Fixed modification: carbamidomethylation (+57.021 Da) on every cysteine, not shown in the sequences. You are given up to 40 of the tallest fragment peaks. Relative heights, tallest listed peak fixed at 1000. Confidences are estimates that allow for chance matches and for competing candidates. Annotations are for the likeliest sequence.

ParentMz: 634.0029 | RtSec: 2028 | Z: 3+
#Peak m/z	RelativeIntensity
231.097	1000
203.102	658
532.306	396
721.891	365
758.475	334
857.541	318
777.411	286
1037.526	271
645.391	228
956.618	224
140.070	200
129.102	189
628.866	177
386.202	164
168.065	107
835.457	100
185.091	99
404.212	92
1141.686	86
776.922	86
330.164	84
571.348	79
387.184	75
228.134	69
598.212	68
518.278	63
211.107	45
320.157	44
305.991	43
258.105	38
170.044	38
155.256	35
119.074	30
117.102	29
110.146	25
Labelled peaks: [(404.21, "y3+ +QEK"), (532.31, "y4+ +K"), (645.39, "y5+ +I"), (758.48, "y6+ +L"), (857.54, "y7+ +V"), (956.62, "y8+ +V"), (1141.69, "y10+ +GQ"), (571.35, "y10++"), (628.87, "y11++ +D"), (721.89, "y13++ +GE"), (835.46, "y15++ +VQ"), (231.10, "b2+ +TE"), (330.16, "b3+ +V"), (129.10, "y1-H2O+"), (386.20, "y3-H2O+"), (387.18, "y3-NH3+"), (776.92, "y14-H2O++"), (777.41, "y14-NH3++"), (203.10, "a2+"), (228.13, "int(VQ)"), (258.11, "int(QE)")]
Peptide: TEVQGEDGQVVLIKQEK [0.99]
Backbone bonds with an ion: 11 of 16 | Protein's organism: Homo sapiens

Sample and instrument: The origin of the sample is Homo sapiens. Digestion protease: trypsin. The method of fragmentation was HCD.